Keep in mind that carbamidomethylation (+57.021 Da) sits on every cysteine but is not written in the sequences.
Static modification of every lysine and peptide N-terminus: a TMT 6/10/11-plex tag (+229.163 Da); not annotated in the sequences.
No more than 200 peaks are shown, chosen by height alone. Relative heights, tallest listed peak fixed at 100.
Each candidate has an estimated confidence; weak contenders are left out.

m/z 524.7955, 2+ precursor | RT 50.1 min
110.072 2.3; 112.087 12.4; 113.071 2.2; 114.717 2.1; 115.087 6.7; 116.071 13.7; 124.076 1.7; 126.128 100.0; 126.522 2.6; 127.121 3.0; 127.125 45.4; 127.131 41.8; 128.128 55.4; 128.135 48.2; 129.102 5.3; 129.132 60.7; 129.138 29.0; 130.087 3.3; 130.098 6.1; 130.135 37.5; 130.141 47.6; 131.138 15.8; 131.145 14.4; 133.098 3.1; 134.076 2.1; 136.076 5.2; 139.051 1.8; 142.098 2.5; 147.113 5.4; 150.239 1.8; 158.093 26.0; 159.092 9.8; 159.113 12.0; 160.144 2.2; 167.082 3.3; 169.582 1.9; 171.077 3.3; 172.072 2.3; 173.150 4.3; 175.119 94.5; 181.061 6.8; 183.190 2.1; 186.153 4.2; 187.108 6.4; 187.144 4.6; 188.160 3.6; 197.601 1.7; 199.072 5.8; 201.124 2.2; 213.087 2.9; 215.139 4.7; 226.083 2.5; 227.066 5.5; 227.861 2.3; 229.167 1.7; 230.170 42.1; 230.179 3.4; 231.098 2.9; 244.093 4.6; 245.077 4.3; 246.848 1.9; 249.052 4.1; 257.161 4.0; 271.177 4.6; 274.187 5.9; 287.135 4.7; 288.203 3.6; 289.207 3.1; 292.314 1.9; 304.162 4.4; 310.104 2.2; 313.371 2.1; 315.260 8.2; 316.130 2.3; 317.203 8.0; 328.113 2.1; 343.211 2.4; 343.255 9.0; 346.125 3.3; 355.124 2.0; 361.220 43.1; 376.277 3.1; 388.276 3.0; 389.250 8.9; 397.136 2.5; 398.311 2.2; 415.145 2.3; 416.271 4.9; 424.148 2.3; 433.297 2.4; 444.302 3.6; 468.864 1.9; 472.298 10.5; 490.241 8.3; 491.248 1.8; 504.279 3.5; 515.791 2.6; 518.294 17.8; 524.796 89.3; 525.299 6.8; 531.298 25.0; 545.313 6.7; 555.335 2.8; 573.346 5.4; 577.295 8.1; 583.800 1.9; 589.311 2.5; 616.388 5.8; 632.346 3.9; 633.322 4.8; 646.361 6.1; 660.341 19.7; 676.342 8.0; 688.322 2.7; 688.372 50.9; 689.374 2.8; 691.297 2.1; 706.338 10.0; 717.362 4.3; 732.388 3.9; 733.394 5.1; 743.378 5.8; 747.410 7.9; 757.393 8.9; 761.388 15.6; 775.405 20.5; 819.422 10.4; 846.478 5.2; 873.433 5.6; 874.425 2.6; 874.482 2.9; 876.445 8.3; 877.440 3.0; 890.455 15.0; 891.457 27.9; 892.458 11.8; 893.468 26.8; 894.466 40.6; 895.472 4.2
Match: SVDETIR
Confidence in the match: 0.90
Modifications: only the fixed ones; Formula: C41[13C]4H78N11[15N]O16; Mass error: +0.1 ppm; Intensity explained: 58%; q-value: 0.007; Protein: thioredoxin-dependent peroxiredoxin (Prx4, Q9V3Q4); Measured neutral mass: 1047.576 Da; Order taken from the database: none
Fragment matches:
112.09,Imm-R-NH3
126.13,reporter ion
127.12,reporter ion
127.13,reporter ion
127.13,reporter ion
128.13,reporter ion
128.14,reporter ion
129.13,reporter ion
129.14,reporter ion
130.14,reporter ion
130.14,reporter ion
131.14,reporter ion
131.15,reporter ion
158.09,y1-NH3
175.12,y1
230.17,tag ion
271.18,y2-NH3
288.20,y2
317.20,b1
328.11,internal-DET-H2O
346.13,internal-DET
388.28,a2
389.25,y3
416.27,b2
515.79,precursor-H2O^2
518.29,y4
524.80,precursor^2
525.30,precursor^2 13C
531.30,b3
632.35,a4
633.32,y5
660.34,b4
732.39,y6
733.39,a5
743.38,b5-H2O
761.39,b5

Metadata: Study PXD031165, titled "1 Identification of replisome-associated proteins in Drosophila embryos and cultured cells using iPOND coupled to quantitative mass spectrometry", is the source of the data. The sample was taken from Drosophila melanogaster. The sample: extract: iPOND streptavidin pull-down of EdU-labelled nascent chromatin; multiplexed conditions: EdU pulse and thymidine chase replicates. Digestion protease: trypsin. The peptide ions were fragmented by HCD.